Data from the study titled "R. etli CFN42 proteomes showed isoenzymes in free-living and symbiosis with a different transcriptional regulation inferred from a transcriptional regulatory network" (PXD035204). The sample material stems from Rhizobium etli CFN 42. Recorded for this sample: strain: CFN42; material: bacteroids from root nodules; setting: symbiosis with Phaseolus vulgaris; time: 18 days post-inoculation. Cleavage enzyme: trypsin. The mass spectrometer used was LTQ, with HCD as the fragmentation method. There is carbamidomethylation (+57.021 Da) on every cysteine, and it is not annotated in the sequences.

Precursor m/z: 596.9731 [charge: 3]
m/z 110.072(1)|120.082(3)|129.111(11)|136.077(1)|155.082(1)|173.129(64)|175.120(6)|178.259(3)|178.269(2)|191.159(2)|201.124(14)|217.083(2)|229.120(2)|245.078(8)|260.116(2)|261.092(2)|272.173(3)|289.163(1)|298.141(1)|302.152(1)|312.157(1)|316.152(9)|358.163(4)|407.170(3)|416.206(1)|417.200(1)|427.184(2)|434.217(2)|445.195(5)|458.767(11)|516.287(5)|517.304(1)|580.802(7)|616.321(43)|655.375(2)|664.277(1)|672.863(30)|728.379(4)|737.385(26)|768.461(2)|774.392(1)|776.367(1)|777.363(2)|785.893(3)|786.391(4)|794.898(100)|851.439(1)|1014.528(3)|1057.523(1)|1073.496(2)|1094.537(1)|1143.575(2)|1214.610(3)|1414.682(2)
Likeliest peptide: SLDEIAEDMLRPMLR - 99%
Modified residues: none | Theoretical neutral mass: 1787.8910 Da | Intensity explained: 87% | Cleavages seen: 8 of 14 | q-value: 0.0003 | Protein: Hypothetical conserved protein (RHE_CH01810, Q2K983) | Protein's organism: Rhizobium etli | Measured neutral mass: 1787.897 Da | Residues whose order the peaks leave open: E7-D8, M9-L14
Peak identities: 794.90 = y13(2+) | 173.13 = a2 | 616.32 = y10(2+) | 672.86 = y11(2+) | 737.39 = y12(2+) | 201.12 = b2 | 458.77 = y7(2+) | 316.15 = b3 | 245.08 = int. DE | 580.80 = y9(2+) | 175.12 = y1 | 445.20 = b4 | 786.39 = y13-NH3(2+) | 728.38 = y12-H2O(2+) | 358.16 = int. LDE | 785.89 = y13-H2O(2+) | 1214.61 = y10-NH3 | 1014.53 = y8-NH3 | 229.12 = int. LD | 217.08 = int. DE-CO | 427.18 = b4-H2O | 655.38 = y5-NH3 | 1143.58 = y9-NH3 | 768.46 = y6-NH3 | 851.44 = y14(2+) | 298.14 = b3-H2O | 417.20 = a4